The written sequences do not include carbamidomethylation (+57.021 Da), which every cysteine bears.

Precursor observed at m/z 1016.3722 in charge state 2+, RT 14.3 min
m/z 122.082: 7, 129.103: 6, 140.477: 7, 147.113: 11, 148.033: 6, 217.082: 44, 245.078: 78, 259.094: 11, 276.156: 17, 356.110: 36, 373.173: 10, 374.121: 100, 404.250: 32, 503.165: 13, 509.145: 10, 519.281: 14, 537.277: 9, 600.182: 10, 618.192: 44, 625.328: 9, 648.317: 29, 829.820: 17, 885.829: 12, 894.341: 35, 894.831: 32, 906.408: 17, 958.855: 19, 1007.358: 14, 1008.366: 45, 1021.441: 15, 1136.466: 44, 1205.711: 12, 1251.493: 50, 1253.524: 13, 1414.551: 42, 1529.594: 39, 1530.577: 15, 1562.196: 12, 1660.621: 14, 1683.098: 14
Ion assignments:
147.113	y1 +K
276.156	y2 +E
404.250	y3 +K
519.281	y4 +D
648.317	y5 +E
906.408	y7 +EE
1021.441	y8 +D
1136.466	y9 +D
1251.493	y10 +D
1414.551	y11 +Y
1529.594	y12 +D
829.820	y13(2+) +E
894.341	y14(2+) +E
958.855	y15(2+) +E
245.078	b2 +DE
374.121	b3 +E
503.165	b4 +E
618.192	b5 +D
129.103	y1-18
885.829	y14-17(2+)
356.110	b3-18
600.182	b5-18
217.082	a2
1007.358	parent-18(2+)
259.094	int EE
373.173	int EDK
Likeliest peptide: DEEEDYDDDEEEDKEK
Confidence: very high
Modifications: none
Error: +3.1 ppm
Explained intensity: 79%
Protein match: Transcription initiation factor IIA subunit 1 (GTF2A1, P52655)
Protein positions: 286-301
Taxon: Homo sapiens

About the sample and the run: Organism: Homo sapiens. For these spectra the fragmentation method was HCD.